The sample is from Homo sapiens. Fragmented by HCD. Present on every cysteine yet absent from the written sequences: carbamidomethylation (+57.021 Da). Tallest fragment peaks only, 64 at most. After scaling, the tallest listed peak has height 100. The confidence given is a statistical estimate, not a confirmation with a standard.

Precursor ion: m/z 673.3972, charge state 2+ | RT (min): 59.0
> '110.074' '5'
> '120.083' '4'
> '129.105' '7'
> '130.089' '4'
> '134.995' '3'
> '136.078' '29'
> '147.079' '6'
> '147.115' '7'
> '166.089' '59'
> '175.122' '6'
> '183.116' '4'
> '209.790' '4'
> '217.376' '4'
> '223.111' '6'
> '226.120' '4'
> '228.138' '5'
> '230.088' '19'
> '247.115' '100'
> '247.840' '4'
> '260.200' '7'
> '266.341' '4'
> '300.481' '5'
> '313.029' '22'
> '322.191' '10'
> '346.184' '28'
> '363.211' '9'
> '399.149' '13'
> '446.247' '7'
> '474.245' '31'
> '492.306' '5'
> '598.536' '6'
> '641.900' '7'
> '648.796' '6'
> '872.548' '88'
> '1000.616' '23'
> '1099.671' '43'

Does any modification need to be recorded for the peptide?
Yes (oxidation on M1).

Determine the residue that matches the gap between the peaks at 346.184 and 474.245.
Between the peaks lies a gap of 128.061, matching glutamine (Q), for which the residue mass is 128.059.

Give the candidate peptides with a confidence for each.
{"M[Oxidation]VVQAKKRELK": 0.99}

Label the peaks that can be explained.
129.105 is y(1)-H2O, 130.089 is y(1)-NH3, 147.115 is y(1), 183.116 is b(2)-CH4SO, 247.115 is b(2), 260.200 is y(2), 346.184 is b(3), 446.247 is a(4), 474.245 is b(4), 492.306 is y(8)-NH3 2+

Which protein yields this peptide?
TBC1 domain family member 14 (TBC1D14, Q9P2M4), residues 341 to 351.

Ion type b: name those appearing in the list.
b2, b3 and b4.

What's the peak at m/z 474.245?
m/z 474.245 corresponds to b(4), i.e. the first 4 residues (MVVQ), charge 1+.

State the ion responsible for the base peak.
For m/z 247.115, the assignment is b(2): the first 2 residues (MV), charge 1+.